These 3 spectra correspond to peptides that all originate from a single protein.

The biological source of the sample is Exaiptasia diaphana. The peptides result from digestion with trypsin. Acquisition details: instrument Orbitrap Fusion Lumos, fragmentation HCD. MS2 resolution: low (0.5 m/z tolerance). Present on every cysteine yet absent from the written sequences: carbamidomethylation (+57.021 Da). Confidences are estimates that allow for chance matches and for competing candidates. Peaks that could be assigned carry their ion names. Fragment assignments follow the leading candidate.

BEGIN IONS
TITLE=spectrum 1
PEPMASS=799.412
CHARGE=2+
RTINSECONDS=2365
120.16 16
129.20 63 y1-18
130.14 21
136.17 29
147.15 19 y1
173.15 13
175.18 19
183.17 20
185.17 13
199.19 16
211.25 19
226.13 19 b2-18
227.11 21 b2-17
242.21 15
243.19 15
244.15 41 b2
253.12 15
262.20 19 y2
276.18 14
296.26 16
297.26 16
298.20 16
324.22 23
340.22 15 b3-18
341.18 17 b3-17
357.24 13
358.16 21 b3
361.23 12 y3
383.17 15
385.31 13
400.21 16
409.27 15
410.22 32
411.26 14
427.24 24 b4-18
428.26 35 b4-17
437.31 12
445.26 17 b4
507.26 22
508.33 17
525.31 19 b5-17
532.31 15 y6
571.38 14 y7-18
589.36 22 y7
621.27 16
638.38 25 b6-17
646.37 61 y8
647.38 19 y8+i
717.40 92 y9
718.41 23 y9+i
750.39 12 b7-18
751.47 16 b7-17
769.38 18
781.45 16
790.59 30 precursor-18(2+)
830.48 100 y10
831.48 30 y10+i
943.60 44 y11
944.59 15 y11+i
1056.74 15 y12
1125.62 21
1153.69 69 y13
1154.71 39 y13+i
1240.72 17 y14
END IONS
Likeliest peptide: QDNSPLIIAGGGGGVDK
How sure: near certain

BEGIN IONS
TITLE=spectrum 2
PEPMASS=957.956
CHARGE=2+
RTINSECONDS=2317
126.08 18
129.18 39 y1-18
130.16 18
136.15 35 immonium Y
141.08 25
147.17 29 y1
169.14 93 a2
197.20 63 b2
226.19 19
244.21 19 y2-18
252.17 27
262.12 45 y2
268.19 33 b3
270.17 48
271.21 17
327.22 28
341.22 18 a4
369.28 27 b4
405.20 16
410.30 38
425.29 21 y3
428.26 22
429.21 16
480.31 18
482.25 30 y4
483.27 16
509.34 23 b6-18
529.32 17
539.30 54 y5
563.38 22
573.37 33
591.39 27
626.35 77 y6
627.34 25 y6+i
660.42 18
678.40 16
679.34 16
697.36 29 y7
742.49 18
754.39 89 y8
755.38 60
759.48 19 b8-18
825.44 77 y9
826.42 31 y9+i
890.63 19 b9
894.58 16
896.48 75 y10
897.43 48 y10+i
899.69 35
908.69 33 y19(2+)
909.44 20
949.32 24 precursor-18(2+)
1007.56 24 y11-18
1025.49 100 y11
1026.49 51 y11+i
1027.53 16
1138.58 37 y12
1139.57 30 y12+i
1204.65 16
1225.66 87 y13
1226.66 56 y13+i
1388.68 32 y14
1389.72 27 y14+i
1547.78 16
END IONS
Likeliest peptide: VPATGTYSIEAAGASGGYDK
How sure: near certain

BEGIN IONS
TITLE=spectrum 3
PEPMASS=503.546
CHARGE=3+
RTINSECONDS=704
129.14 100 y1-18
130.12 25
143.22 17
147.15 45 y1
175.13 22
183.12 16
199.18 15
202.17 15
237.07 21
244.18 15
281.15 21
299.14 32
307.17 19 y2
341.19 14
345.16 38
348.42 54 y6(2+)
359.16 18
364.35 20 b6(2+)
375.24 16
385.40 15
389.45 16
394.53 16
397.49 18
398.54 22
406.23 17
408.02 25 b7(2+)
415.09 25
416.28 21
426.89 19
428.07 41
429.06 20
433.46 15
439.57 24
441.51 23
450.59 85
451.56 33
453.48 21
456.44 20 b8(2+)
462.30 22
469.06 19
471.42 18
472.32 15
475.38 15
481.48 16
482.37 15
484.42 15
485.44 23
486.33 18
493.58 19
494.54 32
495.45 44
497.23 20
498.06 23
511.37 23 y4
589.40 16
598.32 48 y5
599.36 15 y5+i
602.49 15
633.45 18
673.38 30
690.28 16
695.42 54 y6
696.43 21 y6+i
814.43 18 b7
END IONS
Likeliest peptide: GKHECDSPSGFCK
How sure: near certain

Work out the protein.
Uncharacterized protein (A0A913X2H0).

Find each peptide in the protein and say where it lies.
GKHECDSPSGFCK (89-101), VPATGTYSIEAAGASGGYDK (292-311), QDNSPLIIAGGGGGVDK (365-381).

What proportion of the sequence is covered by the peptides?
50 of 537 residues, which is 9%.